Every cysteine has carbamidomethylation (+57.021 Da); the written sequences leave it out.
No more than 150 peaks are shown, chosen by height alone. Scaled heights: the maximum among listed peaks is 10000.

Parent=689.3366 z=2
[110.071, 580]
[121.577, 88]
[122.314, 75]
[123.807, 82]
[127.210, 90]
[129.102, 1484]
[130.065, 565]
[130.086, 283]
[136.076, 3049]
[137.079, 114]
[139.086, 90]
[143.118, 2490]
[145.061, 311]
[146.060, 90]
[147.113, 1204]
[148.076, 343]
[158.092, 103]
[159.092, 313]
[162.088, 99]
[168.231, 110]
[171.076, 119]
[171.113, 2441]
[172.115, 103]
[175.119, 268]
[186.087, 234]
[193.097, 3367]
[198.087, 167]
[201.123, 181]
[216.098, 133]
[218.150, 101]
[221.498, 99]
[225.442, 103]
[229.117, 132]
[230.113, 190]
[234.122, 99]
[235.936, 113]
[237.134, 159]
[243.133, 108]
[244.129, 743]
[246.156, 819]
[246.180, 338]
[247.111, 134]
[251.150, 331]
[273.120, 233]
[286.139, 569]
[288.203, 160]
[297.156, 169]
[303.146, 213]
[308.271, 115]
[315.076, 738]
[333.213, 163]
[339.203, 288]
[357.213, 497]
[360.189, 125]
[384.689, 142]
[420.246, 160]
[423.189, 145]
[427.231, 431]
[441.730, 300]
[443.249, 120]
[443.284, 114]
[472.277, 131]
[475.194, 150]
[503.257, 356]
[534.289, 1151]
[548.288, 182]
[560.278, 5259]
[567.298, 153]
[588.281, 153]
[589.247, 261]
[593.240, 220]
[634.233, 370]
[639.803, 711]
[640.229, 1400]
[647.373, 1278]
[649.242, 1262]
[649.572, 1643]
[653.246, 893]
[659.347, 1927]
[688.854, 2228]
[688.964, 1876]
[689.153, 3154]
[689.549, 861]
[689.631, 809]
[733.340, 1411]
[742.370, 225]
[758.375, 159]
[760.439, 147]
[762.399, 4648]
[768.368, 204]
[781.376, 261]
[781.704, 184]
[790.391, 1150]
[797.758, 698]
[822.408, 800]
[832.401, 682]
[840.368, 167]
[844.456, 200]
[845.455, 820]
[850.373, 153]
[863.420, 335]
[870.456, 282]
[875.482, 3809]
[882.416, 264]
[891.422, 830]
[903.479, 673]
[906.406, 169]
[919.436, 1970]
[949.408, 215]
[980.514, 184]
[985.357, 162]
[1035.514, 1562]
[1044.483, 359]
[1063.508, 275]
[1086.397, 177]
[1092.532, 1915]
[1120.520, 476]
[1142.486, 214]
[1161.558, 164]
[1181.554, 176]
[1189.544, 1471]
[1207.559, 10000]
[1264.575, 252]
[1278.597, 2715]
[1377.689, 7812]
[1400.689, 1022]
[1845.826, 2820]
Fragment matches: y1-H2O at 129.102, y1-NH3 at 130.086, a2 at 143.118, y1 at 147.113, b2 at 171.113, b2 isotope at 172.115, y2 at 246.180, b3 at 286.139, y3 at 333.213, y4 at 420.246, y5 at 534.289, y12²⁺ at 639.803, y6 at 647.373, y7 at 762.399, y8 at 875.482, y9 at 1035.514, y10 at 1092.532, y11-H2O at 1189.544, y11 at 1207.559, y12 at 1278.597
Candidate sequences:
1) VAS(fo)GCLDINSSVK (90%)
Modifications: formylation on S3 | Chemical formula: C56H96N16O22S | Intensity explained: 37% | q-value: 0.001 | From protein: Propionyl-CoA carboxylase beta chain, mitochondrial (PCCB, P05166) | Location: 361-373 | Precursor neutral mass: 1376.659 Da

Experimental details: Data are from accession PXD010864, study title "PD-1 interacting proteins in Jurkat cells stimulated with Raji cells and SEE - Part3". The sample originates from Homo sapiens. Sample conditions: strain: Jurkat T cells with Raji B cells; material: cell lysate; extract: Strep-Tactin affinity purification of PD-1 complexes. Proteolytic enzyme: trypsin. Analysis was carried out on Orbitrap Fusion Lumos. Multiply charged fragments may be listed at their singly charged m/z, since the data were charge-deconvoluted.